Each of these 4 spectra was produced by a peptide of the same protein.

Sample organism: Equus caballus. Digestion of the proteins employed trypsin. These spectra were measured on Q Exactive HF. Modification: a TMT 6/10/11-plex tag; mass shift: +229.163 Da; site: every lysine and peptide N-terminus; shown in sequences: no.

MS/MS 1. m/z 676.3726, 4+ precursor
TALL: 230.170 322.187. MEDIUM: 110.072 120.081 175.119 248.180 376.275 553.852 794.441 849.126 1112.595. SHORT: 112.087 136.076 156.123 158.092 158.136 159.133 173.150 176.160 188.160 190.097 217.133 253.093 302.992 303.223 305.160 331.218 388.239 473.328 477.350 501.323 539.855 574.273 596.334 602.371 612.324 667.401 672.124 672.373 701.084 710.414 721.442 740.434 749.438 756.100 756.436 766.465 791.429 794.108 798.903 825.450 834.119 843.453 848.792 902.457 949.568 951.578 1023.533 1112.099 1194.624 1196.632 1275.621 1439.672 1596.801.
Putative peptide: TGITFKPFEYKEHDFR
Probability correct: 0.99
Other possibilities: n/a
Marked peaks: y2 at 322.187, cleaved tag at 230.170, b14+++ at 794.441, imm. H at 110.072, y1 at 175.119, b6++ at 553.852, imm. F at 120.081, y2-NH3 at 305.160, b3 at 501.323, b4 at 602.371, y10++ at 798.903, b9++ at 740.434, y4 at 574.273, b12+++ at 710.414, b2 at 388.239, a3 at 473.328, y10 at 1596.801, b1 at 331.218, imm. Y at 136.076, y1-NH3 at 158.092, b5 at 749.438, b13+++ iso1 at 756.436, prec-NH3++++ at 672.124, a1 at 303.223, y7++ at 612.324, int. PFEYKE at 1023.533, a5 at 721.442, b11+++ at 667.401, prec-NH3++++ iso1 at 672.373, imm. R-NH3 at 112.087, y15+++ at 791.429, int. HD at 253.093, b13+++ at 756.100

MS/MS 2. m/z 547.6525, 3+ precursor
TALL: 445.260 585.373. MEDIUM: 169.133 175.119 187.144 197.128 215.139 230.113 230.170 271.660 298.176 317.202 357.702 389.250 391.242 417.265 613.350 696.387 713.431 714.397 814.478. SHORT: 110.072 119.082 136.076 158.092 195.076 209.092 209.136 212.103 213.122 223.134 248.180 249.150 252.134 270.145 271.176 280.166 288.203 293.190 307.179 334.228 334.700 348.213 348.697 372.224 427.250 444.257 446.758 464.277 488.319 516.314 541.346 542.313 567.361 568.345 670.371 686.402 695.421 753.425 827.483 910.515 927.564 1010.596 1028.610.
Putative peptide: SQPATLTQPVTIR
Probability correct: 0.99
Other possibilities: n/a
Marked peaks: b2 at 445.260, y5 at 585.373, b5 at 714.397, b4 at 613.350, y7 at 814.478, b5-H2O at 696.387, y1 at 175.119, int. TL-CO at 187.144, b1 at 317.202, int. PVT at 298.176, y6 at 713.431, y3 at 389.250, cleaved tag at 230.170, int. TL at 215.139, int. PV-CO at 169.133, a2 at 417.265, int. PV at 197.128, int. TQ at 230.113, y4 at 488.319, a5 at 686.402, y9 at 1028.610, int. PAT-H2O at 252.134, y5-NH3 at 568.345, b6 at 827.483, y3-NH3 at 372.224, b2-H2O at 427.250, int. PVT-H2O at 280.166, y1-NH3 at 158.092, y8 at 927.564, y6-H2O++ at 348.213, y5++ at 293.190, y2 at 288.203, b7-H2O at 910.515, b3 at 542.313, y2-NH3 at 271.176, y6-H2O at 695.421, int. PAT at 270.145, int. TQ-H2O at 212.103, y5-H2O at 567.361, y9-H2O at 1010.596

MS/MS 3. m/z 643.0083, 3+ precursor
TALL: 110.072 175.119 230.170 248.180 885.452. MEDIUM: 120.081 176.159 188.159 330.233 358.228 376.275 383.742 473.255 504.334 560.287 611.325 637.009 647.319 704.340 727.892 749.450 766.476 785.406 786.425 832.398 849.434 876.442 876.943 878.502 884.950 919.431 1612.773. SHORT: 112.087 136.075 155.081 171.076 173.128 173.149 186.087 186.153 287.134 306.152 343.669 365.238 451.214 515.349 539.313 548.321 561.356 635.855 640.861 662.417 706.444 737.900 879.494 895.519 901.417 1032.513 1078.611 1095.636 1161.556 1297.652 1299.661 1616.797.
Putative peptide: QDSSGQSLESFKR
Probability correct: 0.99
Other possibilities: n/a
Marked peaks: cleaved tag at 230.170, y1 at 175.119, b2 at 473.255, y11++ at 727.892, y4++ at 383.742, b1 at 358.228, b7 at 919.431, y12++ at 785.406, b5 at 704.340, b4 at 647.319, b6 at 832.398, y4-NH3 at 749.450, prec-H2O+++ at 637.009, y4 at 766.476, a1 at 330.233, b3 at 560.287, imm. F at 120.081, b7-H2O at 901.417, y5 at 895.519, y2-NH3 at 515.349, y7 at 1095.636, b9 at 1161.556, int. GQ at 186.087, y3-NH3 at 662.417, imm. R-NH3 at 112.087, y9++ at 640.861, b8 at 1032.513, y7-H2O++ at 539.313, y7-NH3 at 1078.611, y7++ at 548.321

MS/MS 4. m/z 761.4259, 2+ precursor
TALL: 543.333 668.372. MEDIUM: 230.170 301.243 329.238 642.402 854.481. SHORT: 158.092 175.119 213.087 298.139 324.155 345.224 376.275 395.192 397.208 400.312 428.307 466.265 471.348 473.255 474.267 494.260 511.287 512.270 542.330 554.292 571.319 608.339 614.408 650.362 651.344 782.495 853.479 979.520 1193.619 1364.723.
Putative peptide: VVDVPDPPEAVR
Probability correct: 0.99
Other possibilities: n/a
Marked peaks: y6 at 668.372, b3 at 543.333, b6 at 854.481, cleaved tag at 230.170, b1 at 329.238, b4 at 642.402, a1 at 301.243, y1 at 175.119, y6-NH3 at 651.344, b2 at 428.307, y3 at 345.224, int. PPEAV at 494.260, y6-H2O at 650.362, int. PPEA at 395.192, int. PPE at 324.155, y9 at 979.520, int. PEA at 298.139, a2 at 400.312, a4 at 614.408, y5 at 571.319, y11 at 1193.619, y1-NH3 at 158.092, y5-NH3 at 554.292, y4 at 474.267, int. PD at 213.087, int. PEAV at 397.208

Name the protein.
Myosin-binding protein C, fast-type (MYBPC2, A0A3Q2KR66).

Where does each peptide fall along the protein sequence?
QDSSGQSLESFKR (227-239), VVDVPDPPEAVR (704-715), SQPATLTQPVTIR (889-901), TGITFKPFEYKEHDFR (1099-1114).

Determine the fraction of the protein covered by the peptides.
They cover 4% of the protein, 54 of its 1210 residues.